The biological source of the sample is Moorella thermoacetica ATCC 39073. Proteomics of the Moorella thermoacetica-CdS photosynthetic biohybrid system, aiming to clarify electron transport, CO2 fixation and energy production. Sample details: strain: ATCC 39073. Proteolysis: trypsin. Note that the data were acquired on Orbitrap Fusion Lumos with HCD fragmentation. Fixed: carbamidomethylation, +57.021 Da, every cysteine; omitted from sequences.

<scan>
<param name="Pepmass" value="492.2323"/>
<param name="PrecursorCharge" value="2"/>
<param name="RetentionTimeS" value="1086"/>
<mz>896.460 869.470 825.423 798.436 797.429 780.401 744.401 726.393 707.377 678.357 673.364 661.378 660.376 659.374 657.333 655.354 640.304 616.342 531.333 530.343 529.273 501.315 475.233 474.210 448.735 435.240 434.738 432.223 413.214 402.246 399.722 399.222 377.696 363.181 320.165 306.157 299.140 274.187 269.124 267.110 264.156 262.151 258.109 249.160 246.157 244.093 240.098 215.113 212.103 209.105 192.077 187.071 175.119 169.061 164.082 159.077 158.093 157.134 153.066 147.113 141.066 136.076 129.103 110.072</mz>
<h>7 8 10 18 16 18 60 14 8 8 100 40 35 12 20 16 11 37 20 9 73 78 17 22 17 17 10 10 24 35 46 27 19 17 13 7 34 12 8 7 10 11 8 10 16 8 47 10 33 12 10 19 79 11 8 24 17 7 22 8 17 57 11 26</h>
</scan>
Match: YYQPGEAR
ID confidence: 99%
Mods: none
Formula: C44H62N12O14
Monoisotopic mass: 982.4508 Da
Bond coverage: 5 of 7
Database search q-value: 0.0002
Residues whose order the peaks leave open: G5-E6
Peak assignments:
imm Y 136.076
y1-NH3 158.093
y1 175.119
internal-GEA-H2O 240.098
y2 246.157
internal-GEA 258.109
a2 299.140
y6-H2O 2+ 320.165
y4 432.223
y5 529.273
y6-NH3 640.304
y6 657.333